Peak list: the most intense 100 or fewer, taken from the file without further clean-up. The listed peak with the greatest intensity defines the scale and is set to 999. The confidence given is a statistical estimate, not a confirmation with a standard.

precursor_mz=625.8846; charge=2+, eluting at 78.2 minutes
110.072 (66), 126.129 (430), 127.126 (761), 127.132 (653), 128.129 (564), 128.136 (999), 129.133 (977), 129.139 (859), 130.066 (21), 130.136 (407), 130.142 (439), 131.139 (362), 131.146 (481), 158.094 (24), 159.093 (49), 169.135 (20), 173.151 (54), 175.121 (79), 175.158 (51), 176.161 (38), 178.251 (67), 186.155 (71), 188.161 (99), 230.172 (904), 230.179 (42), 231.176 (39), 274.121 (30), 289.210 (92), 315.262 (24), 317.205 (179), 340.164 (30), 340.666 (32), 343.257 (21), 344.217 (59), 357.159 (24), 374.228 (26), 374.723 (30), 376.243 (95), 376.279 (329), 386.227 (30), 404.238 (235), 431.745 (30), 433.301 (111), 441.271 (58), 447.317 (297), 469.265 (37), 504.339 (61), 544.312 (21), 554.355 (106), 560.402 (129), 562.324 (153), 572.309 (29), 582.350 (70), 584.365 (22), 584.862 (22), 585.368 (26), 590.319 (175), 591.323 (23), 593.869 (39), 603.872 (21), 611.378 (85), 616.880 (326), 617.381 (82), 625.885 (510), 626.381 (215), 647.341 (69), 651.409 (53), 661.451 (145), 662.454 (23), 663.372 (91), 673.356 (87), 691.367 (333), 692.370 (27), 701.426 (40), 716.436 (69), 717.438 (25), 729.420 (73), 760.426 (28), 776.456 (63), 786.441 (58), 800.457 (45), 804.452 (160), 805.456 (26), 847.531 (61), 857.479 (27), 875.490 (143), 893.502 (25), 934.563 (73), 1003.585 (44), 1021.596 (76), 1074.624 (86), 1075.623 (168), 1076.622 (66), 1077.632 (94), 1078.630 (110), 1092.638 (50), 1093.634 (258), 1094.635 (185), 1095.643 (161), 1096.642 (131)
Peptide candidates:
#1 [+229.1629]-SSWTIAK[+229.1629]: very high
Modifications: a TMT 6/10/11-plex tag on the N-terminus and a TMT 6/10/11-plex tag on K7; Molecular formula: C52[13C]8H97N11[15N]2O15; Precursor error: +8.8 ppm; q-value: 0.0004; Species: Desulfitobacterium hafniense; Neutral mass: 1249.755 Da
Matched peaks: 126.129 (tag reporter), 127.126 (tag reporter), 127.132 (tag reporter), 128.129 (tag reporter), 128.136 (tag reporter), 129.133 (tag reporter), 129.139 (tag reporter), 130.136 (tag reporter), 130.142 (tag reporter), 131.139 (tag reporter), 131.146 (tag reporter), 159.093 (Imm-W), 230.172 (tag ion), 231.176 (tag ion isotope), 274.121 (internal-SW), 289.210 (a1), 317.205 (b1), 376.243 (a2), 376.279 (y1), 386.227 (b2-H2O), 404.238 (b2), 447.317 (y2), 560.402 (y3), 562.324 (a3), 572.309 (b3-H2O), 590.319 (b3), 591.323 (b3 isotope), 616.880 (p-H2O++), 617.381 (p-H2O++ isotope), 625.885 (p++), 626.381 (p++ isotope), 661.451 (y4), 662.454 (y4 isotope), 663.372 (a4), 673.356 (b4-H2O), 691.367 (b4), 692.370 (b4 isotope), 776.456 (a5), 786.441 (b5-H2O), 804.452 (b5), 805.456 (b5 isotope), 847.531 (y5), 857.479 (b6-H2O), 875.490 (b6), 934.563 (y6)

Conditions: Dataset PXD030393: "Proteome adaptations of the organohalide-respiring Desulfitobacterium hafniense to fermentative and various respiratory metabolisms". The sample was sourced from Desulfitobacterium hafniense DCB-2. The sample: strain: DCB-2; material: cells; extract: OFF-Gel peptide fraction; fraction: 12. Peptides were produced with trypsin as the protease. Acquisition: HCD on Orbitrap Fusion Lumos.